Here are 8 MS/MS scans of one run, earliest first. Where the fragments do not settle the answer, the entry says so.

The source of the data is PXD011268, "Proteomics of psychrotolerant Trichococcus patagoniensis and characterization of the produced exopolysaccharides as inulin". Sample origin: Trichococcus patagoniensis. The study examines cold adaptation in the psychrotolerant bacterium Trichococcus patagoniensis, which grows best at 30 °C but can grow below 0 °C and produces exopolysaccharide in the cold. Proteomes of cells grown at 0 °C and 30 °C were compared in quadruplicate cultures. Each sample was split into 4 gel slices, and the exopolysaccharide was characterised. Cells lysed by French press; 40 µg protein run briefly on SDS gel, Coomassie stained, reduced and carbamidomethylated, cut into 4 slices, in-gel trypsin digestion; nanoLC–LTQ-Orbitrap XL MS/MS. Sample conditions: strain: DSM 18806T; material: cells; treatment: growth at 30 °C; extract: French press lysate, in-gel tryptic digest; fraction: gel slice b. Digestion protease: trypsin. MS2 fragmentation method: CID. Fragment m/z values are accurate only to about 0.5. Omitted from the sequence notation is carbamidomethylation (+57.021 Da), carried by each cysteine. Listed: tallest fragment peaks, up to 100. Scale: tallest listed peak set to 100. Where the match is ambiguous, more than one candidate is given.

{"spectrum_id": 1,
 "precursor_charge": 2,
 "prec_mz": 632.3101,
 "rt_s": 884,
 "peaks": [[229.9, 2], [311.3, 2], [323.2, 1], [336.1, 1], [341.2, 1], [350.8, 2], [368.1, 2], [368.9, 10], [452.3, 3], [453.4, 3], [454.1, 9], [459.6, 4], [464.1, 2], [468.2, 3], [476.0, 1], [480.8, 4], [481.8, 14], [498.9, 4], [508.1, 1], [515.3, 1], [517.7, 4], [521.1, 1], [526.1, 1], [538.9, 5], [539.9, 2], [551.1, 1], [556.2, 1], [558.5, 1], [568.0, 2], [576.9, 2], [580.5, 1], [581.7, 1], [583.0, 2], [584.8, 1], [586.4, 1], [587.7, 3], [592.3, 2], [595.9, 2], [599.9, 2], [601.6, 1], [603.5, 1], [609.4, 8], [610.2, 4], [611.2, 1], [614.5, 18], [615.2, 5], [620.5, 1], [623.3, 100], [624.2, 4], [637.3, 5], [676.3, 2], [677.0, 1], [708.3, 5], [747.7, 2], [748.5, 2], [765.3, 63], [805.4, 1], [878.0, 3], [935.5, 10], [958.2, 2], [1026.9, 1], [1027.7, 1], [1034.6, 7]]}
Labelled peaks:
ion	m/z
b_3-H2O	311.3
b_4-NH3	368.9
y_3	452.3
y_9++	468.2
y_10++	517.7
b_7-H2O	609.4
parent-H2O++	623.3
y_5	637.3
y_6	708.3
y_7	765.3
y_9	935.5
y_10	1034.6
Top hit: QTVGIGAGQM[Dioxidation]NR - good
PTMs: dioxidation on M10 | Protein: Bifunctional purine biosynthesis protein PurH (purH, A0A2T5III6) | Location: 424-435 | Protein's organism: Trichococcus patagoniensis | Neutral mass: 1262.606 Da

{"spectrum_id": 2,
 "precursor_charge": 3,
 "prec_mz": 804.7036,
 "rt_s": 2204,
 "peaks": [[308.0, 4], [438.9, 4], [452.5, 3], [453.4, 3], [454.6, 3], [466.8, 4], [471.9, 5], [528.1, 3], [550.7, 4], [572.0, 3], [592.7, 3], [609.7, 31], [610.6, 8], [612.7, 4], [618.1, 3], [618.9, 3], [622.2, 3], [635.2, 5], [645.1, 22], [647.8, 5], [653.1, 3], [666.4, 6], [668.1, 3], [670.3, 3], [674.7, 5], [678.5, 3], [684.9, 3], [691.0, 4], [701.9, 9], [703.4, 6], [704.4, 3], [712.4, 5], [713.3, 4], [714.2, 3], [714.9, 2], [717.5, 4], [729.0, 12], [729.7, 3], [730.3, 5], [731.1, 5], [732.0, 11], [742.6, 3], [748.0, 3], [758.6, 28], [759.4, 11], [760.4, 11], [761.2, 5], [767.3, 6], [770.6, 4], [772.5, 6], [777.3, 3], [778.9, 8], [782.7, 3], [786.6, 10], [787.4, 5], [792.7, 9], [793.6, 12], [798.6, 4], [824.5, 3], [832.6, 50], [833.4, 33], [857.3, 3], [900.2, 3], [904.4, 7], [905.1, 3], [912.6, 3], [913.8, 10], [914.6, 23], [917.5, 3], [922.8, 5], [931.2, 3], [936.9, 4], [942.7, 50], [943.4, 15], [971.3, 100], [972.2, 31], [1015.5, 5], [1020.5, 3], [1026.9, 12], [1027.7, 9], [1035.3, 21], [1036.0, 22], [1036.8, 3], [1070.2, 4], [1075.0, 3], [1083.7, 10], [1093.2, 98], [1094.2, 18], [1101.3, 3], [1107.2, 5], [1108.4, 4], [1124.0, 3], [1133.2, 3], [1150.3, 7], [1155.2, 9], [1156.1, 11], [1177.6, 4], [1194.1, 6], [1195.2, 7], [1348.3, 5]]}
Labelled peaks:
ion	m/z
y_10++	609.7
y_11++	645.1
y_12++	701.9
y_19+++	729.0
b_7-H2O	730.3
y_14++	832.6
y_15++	914.6
y_16++	942.7
y_17++	971.3
y_8	1020.5
y_18-H2O++ or y_18-NH3++	1026.9
y_18++	1035.3
y_19++	1093.2
Top hit: LNDQGGYFDLAPTDLGEN[Deamidated]CRR - fair
Neutral mass: 2411.089 Da

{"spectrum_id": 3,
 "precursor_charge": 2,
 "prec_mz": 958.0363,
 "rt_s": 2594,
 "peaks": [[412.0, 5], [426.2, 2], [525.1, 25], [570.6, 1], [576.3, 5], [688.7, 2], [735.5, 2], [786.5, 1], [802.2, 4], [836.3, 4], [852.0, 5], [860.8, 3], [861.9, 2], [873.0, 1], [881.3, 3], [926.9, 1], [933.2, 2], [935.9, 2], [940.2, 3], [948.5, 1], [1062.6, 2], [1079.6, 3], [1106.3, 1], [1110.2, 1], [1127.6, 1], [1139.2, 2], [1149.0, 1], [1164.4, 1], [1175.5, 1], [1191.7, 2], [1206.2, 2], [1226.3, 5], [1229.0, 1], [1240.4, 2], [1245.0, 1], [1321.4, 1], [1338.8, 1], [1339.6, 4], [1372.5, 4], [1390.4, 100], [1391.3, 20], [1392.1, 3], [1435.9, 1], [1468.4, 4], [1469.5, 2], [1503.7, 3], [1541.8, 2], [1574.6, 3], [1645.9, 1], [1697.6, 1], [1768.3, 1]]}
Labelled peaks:
ion	m/z
b_4	412.0
b_5	525.1
y_7	802.2
b_8	836.3
y_15++	852.0
b_12	1339.6
y_12-H2O	1372.5
y_12	1390.4
y_12 isotope	1391.3
y_13	1503.7
y_14	1574.6
Top hit: IVQALPTINYLIENN[Deamidated]AK - tentative; else IVQALPTINYLIEN[Deamidated]NAK - tentative
Protein: Phosphoglycerate kinase (pgk, A0A2T5IN96) | Location: 37-53 | Protein's organism: Trichococcus patagoniensis | Neutral mass: 1914.058 Da

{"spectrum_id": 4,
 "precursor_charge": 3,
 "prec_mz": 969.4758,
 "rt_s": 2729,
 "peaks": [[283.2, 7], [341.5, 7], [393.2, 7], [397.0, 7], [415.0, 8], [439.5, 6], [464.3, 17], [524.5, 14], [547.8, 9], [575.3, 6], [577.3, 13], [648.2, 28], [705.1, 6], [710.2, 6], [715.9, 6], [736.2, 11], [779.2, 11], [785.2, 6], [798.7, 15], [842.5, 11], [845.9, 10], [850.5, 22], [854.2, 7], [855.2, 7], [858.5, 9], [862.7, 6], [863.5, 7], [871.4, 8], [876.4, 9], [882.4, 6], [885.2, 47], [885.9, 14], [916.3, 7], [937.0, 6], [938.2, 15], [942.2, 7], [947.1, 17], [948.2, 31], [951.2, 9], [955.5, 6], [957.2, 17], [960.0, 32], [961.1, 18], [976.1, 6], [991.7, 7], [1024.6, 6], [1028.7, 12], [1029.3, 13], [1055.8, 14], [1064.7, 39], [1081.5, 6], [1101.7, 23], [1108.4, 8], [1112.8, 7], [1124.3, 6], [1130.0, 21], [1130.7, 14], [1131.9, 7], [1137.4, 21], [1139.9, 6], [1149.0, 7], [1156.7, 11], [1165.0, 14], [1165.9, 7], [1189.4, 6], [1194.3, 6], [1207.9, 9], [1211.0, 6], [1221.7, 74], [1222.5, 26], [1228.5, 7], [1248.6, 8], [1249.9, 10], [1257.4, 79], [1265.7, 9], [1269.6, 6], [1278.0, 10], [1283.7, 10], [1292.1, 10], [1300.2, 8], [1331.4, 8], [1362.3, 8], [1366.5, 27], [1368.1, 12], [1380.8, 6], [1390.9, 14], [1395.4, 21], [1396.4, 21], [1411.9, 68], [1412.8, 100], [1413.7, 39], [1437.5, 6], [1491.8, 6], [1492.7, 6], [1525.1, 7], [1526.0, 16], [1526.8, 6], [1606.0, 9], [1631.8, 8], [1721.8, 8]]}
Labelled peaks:
ion	m/z
y_3	393.2
y_4	464.3
b_5-NH3	575.3
y_5	577.3
y_6	648.2
y_7	779.2
y_8	850.5
y_17++	871.4
b_16-H2O++	876.4
b_16++	885.2
b_19++	1029.3
b_20-H2O++	1055.8
b_20++	1064.7
y_21++	1101.7
b_21++	1130.0
y_11	1137.4
y_22-H2O++	1149.0
b_22-H2O++	1156.7
b_23++	1221.7
b_24-H2O++	1248.6
b_24++	1257.4
b_25++ or y_25-H2O++	1331.4
b_26++	1366.5
Top hit: NLHLNIPIM[Dioxidation]SASMDTVTDAAMAIAM[Oxidation]AR - fair; else NLHLNIPIMSASM[Dioxidation]DTVTDAAMAIAM[Oxidation]AR - speculative
Neutral mass: 2905.406 Da

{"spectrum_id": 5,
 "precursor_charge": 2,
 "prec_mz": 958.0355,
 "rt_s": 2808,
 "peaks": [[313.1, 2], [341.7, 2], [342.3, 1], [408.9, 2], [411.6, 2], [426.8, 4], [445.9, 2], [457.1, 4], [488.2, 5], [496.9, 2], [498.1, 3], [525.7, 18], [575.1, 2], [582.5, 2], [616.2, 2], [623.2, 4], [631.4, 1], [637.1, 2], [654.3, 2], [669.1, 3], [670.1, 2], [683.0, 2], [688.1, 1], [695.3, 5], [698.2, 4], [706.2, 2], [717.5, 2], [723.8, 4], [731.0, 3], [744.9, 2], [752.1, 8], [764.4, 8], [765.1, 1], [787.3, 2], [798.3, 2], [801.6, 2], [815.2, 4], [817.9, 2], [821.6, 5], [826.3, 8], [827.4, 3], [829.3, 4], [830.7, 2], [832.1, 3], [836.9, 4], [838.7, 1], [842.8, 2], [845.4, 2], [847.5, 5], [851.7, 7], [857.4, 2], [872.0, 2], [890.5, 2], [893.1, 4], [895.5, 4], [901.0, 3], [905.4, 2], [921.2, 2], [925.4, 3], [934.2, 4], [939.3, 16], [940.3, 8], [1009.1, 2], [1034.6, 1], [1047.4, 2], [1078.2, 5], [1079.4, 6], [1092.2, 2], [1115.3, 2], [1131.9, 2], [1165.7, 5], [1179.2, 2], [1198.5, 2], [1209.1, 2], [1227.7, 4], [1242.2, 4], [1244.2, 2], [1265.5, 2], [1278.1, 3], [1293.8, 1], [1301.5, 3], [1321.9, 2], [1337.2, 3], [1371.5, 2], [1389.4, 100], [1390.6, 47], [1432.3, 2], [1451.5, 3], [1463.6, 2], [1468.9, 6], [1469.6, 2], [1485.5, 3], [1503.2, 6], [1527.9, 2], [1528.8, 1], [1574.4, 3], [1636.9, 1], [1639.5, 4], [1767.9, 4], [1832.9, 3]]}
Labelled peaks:
ion	m/z
b_5	525.7
b_7	723.8
y_13++	752.1
y_7	801.6
b_8	836.9
y_15++	851.7
b_13	1468.9
y_13	1503.2
Top hit: IVQALPTINYLIENNAK picked at isotope +1 - good
PTMs: none | Protein: Phosphoglycerate kinase (pgk, A0A2T5IN96) | Location: 37-53 | Protein's organism: Trichococcus patagoniensis | Neutral mass: 1914.056 Da (M+1 peak)

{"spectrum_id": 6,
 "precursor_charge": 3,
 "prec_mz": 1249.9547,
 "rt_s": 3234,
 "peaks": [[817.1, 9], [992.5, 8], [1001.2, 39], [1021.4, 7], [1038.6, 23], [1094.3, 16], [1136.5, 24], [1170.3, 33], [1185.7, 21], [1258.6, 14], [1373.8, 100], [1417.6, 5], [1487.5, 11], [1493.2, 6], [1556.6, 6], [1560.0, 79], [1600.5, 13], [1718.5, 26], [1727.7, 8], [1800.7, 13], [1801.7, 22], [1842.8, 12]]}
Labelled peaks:
ion	m/z
y_9	1001.2
b_18++	1038.6
b_19-H2O++	1094.3
y_11	1258.6
b_24++	1373.8
b_27-H2O++	1493.2
b_28++	1560.0
b_14	1600.5
b_31-H2O++	1727.7
b_32++	1800.7
Top hit: IEEEVAELDDEEKAEFLSELGIEQSGLDQLIQK picked at isotope +1 - tentative
Neutral mass: 3746.842 Da (M+1 peak)

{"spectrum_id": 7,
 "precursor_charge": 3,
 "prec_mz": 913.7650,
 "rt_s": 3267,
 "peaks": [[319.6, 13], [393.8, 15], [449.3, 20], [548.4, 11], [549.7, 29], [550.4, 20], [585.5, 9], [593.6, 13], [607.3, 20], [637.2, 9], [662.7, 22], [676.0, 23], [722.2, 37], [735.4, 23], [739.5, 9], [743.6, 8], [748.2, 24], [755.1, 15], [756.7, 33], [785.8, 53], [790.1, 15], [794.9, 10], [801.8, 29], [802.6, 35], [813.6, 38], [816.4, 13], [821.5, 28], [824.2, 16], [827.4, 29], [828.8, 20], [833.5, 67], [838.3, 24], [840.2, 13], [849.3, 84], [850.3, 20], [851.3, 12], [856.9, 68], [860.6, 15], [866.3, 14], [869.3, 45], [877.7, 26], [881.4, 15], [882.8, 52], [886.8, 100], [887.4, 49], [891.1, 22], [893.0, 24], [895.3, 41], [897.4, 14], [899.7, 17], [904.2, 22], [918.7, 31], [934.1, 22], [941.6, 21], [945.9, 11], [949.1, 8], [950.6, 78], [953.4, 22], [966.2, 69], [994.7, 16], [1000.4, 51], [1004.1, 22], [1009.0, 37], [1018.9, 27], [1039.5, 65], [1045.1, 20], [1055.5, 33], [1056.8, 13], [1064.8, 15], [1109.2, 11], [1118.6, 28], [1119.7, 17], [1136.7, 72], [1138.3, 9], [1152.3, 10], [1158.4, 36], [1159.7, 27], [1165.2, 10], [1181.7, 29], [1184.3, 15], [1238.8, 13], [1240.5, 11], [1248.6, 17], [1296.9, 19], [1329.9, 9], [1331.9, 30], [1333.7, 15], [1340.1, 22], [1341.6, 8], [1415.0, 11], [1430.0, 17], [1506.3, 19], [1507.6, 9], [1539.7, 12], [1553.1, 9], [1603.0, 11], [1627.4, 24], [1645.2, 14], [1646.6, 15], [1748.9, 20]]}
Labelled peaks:
ion	m/z
y_6	722.2
b_15++	785.8
y_14++	801.8
b_16-H2O++	833.5
b_8	838.3
y_7	869.3
y_16++	886.8
b_17++	899.7
y_17++	950.6
b_9	966.2
y_18++	1000.4
b_19++	1009.0
y_9	1055.5
y_21++	1136.7
b_22++	1158.4
Top hit: SSYETGNVQAVM[Oxidation]DGDLDAFIDAYLK picked at isotope +1 - good
PTMs: oxidation on M12 | Protein: Peptide chain release factor 2 (prfB, A0A2T5IMI8) | Location: 336-360 | Protein's organism: Trichococcus patagoniensis | Neutral mass: 2738.273 Da (M+1 peak)

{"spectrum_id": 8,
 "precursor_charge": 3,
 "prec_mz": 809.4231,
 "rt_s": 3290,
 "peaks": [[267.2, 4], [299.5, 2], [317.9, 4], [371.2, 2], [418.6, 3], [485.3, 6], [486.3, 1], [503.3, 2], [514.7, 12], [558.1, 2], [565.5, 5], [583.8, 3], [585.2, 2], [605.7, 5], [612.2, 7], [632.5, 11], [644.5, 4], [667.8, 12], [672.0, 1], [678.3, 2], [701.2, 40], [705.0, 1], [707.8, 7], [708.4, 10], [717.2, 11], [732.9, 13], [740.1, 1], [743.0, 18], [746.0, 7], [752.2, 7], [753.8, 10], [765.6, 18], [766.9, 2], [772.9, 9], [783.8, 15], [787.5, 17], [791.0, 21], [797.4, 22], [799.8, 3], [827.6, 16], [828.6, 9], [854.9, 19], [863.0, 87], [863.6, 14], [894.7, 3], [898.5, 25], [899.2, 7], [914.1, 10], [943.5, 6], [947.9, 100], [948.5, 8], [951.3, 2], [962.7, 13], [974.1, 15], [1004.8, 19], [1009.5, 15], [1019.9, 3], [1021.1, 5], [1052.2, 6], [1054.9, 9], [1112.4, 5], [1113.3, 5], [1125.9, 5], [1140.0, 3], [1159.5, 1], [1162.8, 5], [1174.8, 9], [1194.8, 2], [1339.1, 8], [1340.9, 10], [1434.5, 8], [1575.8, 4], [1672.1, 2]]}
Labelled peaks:
ion	m/z
y_17+++	632.5
b_7	701.2
b_15++ or y_13++	783.8
y_14++	827.6
y_15++	863.0
y_16++ or b_17++	898.5
y_17++	947.9
y_18++ or b_19++	1004.8
y_19++	1054.9
Top hit: SNDTIVAASSFVM[Oxidation]NLQTIVSRR picked at isotope +1 - good
PTMs: oxidation on M13 | Protein: Amidohydrolase (C8U37_10158, A0A2T5IQY2) | Location: 228-249 | Protein's organism: Trichococcus patagoniensis | Neutral mass: 2425.247 Da (M+1 peak)